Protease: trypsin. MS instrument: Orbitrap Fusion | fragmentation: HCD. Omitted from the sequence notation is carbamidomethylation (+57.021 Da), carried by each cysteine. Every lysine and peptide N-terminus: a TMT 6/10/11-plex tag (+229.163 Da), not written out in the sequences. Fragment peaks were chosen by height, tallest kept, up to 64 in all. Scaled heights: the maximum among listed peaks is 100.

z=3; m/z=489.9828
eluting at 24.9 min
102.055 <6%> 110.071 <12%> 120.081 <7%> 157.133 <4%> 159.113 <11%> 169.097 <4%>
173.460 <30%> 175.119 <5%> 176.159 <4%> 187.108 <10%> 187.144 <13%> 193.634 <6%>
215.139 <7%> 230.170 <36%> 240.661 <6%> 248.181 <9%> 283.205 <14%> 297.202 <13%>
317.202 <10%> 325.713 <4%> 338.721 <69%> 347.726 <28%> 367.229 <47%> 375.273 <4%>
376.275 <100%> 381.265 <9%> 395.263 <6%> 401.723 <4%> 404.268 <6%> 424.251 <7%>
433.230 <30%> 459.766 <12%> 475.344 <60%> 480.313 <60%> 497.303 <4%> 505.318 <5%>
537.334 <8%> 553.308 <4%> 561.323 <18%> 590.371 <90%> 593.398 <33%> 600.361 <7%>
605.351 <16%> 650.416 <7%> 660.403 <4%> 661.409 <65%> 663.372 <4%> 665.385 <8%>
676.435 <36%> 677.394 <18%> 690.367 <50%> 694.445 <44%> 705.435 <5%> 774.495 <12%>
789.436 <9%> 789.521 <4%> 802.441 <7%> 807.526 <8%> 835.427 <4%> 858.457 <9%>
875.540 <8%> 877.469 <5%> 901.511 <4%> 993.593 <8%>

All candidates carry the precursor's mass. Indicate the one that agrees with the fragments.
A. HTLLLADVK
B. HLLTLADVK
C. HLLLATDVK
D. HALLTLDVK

Candidate B, HLLTLADVK. Matched ions (b and y): 12 for A, 17 for B, 11 for C and 6 for D.

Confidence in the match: 99%
Annotated peaks:
- imm(H), 110.071
- internal LT-CO, 187.144
- internal LT, 215.139
- whole tag, 230.170
- b2++, 240.661
- b3++, 297.202
- b4-H2O++, 338.721
- b4++, 347.726
- b1, 367.229
- y1, 376.275
- b5-H2O++, 395.263
- b5++, 404.268
- y2, 475.344
- b2, 480.313
- b7++, 497.303
- y3, 590.371
- b3, 593.398
- y4, 661.409
- b4-H2O, 676.435
- b4, 694.445
- y5, 774.495
- b5-H2O, 789.521
- b5, 807.526
- y6, 875.540
- b7, 993.593